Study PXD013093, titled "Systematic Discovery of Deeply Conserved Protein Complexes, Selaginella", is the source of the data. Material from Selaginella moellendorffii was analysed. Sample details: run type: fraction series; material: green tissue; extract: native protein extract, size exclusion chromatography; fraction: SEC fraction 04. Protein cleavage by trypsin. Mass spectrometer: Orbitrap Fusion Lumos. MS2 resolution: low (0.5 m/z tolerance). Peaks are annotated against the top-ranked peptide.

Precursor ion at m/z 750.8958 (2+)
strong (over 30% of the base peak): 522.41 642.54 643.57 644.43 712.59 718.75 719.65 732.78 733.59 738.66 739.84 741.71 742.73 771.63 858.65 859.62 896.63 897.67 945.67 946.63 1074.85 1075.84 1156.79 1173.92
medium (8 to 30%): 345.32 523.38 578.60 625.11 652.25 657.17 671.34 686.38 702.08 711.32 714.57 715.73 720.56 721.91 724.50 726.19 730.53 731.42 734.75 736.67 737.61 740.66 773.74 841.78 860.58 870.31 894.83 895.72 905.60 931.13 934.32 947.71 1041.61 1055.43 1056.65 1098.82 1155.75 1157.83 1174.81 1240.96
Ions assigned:
345.32	y3 +TPK
642.54	y6 +PLS
771.63	y7 +E
858.65	y8 +S
945.67	y9 +S
1074.85	y10 +E
1173.92	y11 +V
652.25	y12^2 +E
730.53	b7
859.62	b8 +E
1156.79	b11 +PLS
1155.75	y11-H2O
860.58	b8+i
946.63	y9+i
1075.84	y10+i
1157.83	b11+i
1174.81	y11+i
Candidates, best first:
1) VVEVESSEPLSTPK (very high, 99%)
Calculated monoisotopic mass: 1499.7719 Da | Precursor mass error: +3.4 ppm | Cleavages seen: 8 of 13 | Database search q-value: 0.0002 | Stretches of unproven order: P9-S11, T12-K14